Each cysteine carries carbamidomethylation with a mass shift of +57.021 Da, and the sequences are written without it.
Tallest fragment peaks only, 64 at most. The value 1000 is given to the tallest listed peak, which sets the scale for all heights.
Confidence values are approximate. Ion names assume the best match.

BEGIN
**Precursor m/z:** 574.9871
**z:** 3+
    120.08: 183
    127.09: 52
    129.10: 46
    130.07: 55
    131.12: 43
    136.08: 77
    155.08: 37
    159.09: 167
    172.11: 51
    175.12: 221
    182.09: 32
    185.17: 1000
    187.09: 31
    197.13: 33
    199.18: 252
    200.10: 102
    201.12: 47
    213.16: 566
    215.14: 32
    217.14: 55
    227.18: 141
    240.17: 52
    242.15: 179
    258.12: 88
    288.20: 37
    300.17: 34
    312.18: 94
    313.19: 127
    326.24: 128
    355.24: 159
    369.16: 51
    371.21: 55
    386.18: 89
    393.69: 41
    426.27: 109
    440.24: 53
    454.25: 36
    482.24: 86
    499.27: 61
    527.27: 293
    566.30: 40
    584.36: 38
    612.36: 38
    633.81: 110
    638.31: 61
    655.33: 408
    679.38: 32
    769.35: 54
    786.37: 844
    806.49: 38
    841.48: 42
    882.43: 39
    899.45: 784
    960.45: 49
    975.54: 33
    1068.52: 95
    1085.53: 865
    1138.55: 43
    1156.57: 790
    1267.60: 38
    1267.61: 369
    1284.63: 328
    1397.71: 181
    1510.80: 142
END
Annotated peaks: a2 = 185.17, y8 = 1085.53, y6 = 786.37, y9 = 1156.57, y7 = 899.45, b2 = 213.16, y5 = 655.33, y10 = 1284.63, y4 = 527.27, int. LL-CO = 199.18, y1 = 175.12, y11 = 1397.71, int. LQ = 242.15, imm W = 159.09, int. LLQ = 355.24, y12 = 1510.80, int. LL = 227.18, b3 = 326.24, int. LQA = 313.19, y10-H2O++ = 633.81, int. LLQA = 426.27, int. QA = 200.10, y8-NH3 = 1068.52, y2 = 312.18, int. QAW = 386.18, int. AW = 258.12, int. LQAW = 499.27, y5-NH3 = 638.31, int. AWL = 371.21, y6-NH3 = 769.35, y3 = 440.24, int. QA-CO = 172.11, y9-H2O = 1138.55, y6++ = 393.69, y7-NH3 = 882.43, y10-NH3 = 1267.60, b7-H2O = 806.49, int. WL = 300.17
Peptide candidates:
#1 LVLLQAWLMQSQHR, secure, 99%
Mods: none | Molecular formula: C78H127N23O19S | Calculated monoisotopic mass: 1721.9399 Da | Explained intensity: 84% | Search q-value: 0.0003 | Measured neutral mass: 1721.939 Da

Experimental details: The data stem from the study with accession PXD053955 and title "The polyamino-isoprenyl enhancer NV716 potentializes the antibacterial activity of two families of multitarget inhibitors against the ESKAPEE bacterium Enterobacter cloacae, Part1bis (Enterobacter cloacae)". The sample comes from Enterobacter cloacae. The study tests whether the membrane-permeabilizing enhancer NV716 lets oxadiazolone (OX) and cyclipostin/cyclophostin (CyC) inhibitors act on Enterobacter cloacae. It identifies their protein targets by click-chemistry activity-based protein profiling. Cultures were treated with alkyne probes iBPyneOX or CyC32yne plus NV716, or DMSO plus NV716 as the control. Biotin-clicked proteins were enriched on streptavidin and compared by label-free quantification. Digestion enzyme: trypsin. Instrument | Q Exactive Plus. Peaks come from MaxQuant's processed lists, in which most multiply charged fragments are given as 1+.